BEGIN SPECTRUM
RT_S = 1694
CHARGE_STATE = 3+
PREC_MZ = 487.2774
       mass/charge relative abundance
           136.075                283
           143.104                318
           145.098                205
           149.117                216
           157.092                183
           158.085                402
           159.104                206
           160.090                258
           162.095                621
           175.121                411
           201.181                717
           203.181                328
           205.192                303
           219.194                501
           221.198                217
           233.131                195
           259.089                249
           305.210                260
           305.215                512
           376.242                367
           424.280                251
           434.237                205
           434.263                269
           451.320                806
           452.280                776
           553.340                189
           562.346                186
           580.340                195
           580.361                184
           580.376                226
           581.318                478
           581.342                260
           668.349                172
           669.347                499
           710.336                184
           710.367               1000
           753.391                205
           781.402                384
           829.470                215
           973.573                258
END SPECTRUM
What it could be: {"[iTRAQ8plex]-FEEAVEK[iTRAQ8plex]": "very strong, 99%"}
Mods: an iTRAQ 8-plex tag on the N-terminus and an iTRAQ 8-plex tag on K7; Formula: C52[13C]14H106N14[15N]2O20; Bond coverage: 6 of 6; Protein: Coatomer subunit alpha (COPA, A0ABI7WVH3); Taxon: Felis catus; Measured neutral mass: 1458.810 Da
Fragment annotation:
710.367 → b3
451.320 → y1
452.280 → b1
581.318 → b2
781.402 → b4
305.210 → intact tag
562.346 → y2-18
580.361 → y2

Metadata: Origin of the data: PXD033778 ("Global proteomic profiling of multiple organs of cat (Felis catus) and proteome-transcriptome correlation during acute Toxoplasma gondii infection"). Origin (species): Felis catus. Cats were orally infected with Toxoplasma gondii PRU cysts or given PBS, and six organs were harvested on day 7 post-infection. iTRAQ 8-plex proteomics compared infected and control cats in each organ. Sample conditions: time: 7 days post-infection. Protein digestion was performed with trypsin. The instrument in this experiment was TripleTOF 5600.